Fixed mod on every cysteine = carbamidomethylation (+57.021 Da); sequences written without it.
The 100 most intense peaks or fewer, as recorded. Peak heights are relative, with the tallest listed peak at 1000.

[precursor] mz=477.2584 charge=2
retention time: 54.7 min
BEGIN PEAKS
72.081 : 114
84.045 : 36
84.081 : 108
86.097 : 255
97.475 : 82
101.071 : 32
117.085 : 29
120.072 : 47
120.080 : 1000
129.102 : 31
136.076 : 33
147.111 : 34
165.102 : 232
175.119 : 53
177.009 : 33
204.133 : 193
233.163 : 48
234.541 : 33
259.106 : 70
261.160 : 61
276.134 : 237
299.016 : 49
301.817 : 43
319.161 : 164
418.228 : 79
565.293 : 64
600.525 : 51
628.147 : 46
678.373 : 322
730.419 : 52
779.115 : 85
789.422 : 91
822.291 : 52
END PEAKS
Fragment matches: y1 (147.111), y2 (204.133), y3 (319.161), y4 (418.228), y5 (565.293), y6 (678.373), b2 (276.134), y1-18 (129.102), y7-17 (789.422), b2-17 (259.106), int(LF-28) (233.163), int(LF) (261.160), imm V (72.081), imm Q-17 (84.045), imm K-17 (84.081), imm L/I (86.097), imm Q (101.071), imm F (120.080)
Likeliest peptide: FQLFVDGK (prob. 99%)
Mods: none; Calculated monoisotopic mass: 952.5018 Da; Bond coverage: 6 of 7; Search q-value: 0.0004; Observed mass: 952.502 Da; Residues the ladder does not order: F1-Q2

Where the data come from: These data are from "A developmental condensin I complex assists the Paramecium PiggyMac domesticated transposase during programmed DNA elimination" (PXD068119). The sample under study is from Paramecium tetraurelia. The protein sample was treated with trypsin for digestion. Mass spectrometer: timsTOF Pro 2.